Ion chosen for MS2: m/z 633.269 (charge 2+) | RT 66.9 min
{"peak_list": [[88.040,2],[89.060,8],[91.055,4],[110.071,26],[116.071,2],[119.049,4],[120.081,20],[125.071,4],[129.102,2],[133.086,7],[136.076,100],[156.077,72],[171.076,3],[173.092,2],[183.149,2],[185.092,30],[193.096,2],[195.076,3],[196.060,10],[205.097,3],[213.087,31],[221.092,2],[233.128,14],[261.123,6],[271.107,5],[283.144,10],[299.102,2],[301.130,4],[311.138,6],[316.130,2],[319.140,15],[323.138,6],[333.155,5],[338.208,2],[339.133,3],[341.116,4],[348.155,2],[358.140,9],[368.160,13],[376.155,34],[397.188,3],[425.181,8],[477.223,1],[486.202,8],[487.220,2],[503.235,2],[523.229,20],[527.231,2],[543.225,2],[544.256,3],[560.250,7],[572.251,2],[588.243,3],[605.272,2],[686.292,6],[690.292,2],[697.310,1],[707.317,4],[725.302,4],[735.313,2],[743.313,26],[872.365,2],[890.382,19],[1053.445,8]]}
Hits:
#1 FGGGGFGGGGYGGGY-(-0.98) | 0.90
PTMs: amidation on the C-terminus; Calculated monoisotopic mass: 1264.5261 Da; Intensity explained: 35%; Cleavages seen: 6 of 14; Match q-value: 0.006; Source protein: Keratin, type II cytoskeletal 1 (KRT1, P04264); Protein's organism: Homo sapiens
Annotated peaks:
120.081: immonium F
136.076: immonium Y
193.096: int GY-CO
205.097: b2
221.092: int GY
301.130: b4-H2O
319.140: b4
523.229: b6
572.251: y6
686.292: y8
743.313: y9
890.382: y10

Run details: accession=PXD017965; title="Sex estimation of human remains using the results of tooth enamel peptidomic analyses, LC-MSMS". Taxonomy: Homo sapiens. Enamel etched with 1.5 M HCl (three 4-min or one 10-min incubation), dried, desalted on SDB-XC StageTips; nanoLC on 50 cm C18 column, Q Exactive Plus, data-dependent HCD MS/MS. The analysis was done without digesting the sample with a protease.